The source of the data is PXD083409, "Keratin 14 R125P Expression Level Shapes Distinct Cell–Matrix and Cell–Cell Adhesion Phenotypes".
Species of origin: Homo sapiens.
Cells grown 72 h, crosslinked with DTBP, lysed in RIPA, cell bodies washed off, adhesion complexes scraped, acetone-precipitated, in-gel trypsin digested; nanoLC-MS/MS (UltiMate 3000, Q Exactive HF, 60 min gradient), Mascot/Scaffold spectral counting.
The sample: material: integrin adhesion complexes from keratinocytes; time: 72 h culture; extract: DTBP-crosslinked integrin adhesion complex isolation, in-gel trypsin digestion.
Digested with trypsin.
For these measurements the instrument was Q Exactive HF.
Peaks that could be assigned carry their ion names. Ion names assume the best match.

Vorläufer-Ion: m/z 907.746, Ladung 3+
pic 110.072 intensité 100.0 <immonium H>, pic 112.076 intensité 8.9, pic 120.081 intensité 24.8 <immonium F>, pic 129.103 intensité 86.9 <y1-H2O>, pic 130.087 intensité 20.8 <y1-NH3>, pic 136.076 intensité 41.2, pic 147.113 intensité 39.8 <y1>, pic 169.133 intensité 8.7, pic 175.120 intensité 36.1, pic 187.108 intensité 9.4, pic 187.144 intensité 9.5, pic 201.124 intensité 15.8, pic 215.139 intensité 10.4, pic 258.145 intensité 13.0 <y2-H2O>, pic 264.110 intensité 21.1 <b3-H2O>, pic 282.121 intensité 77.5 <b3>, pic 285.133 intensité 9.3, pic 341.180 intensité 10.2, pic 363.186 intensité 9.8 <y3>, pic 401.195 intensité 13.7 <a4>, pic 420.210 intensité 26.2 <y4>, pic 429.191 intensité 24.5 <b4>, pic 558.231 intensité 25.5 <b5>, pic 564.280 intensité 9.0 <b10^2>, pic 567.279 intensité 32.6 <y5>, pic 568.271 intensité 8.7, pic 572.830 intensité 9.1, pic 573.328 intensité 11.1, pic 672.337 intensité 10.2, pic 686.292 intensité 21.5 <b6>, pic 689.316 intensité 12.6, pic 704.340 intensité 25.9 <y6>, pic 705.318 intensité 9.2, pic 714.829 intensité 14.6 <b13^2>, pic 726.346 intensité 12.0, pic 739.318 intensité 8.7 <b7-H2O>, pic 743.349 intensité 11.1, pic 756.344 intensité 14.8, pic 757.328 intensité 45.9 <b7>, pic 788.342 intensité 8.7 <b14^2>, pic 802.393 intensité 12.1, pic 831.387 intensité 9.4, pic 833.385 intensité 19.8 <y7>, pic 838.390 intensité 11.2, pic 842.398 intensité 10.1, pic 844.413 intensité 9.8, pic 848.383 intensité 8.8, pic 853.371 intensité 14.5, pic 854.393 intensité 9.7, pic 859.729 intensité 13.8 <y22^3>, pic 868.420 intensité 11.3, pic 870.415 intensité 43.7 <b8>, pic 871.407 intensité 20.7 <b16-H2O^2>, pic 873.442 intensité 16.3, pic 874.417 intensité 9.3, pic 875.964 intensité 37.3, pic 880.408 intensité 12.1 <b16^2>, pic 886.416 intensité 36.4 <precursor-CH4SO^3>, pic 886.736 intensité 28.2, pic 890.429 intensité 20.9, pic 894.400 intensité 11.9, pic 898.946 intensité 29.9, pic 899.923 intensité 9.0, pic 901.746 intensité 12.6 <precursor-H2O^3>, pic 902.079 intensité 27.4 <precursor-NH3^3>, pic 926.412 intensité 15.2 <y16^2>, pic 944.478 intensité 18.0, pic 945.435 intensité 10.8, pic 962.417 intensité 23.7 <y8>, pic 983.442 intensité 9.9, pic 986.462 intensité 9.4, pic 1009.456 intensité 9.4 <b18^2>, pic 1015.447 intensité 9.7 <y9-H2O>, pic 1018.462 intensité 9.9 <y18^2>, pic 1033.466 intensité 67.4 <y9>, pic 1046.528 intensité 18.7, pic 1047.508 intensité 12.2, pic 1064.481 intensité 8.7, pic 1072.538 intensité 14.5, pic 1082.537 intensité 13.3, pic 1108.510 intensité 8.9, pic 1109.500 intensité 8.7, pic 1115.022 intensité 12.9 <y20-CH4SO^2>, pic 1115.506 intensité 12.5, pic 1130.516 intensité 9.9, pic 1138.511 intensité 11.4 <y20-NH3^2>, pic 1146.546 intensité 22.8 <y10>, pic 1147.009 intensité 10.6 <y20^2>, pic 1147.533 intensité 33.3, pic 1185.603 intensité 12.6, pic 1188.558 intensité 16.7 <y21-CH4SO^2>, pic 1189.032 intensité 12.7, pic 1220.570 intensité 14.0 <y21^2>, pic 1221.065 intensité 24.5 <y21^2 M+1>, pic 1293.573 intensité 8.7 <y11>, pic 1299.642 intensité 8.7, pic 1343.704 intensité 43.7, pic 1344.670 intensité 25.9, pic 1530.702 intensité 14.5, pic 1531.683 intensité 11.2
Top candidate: SGHFEQAIKEGEDM(+15.99)IAEEHFGSEK
ID confidence: 99%
Species: Homo sapiens
Precursor neutral mass: 2720.216 Da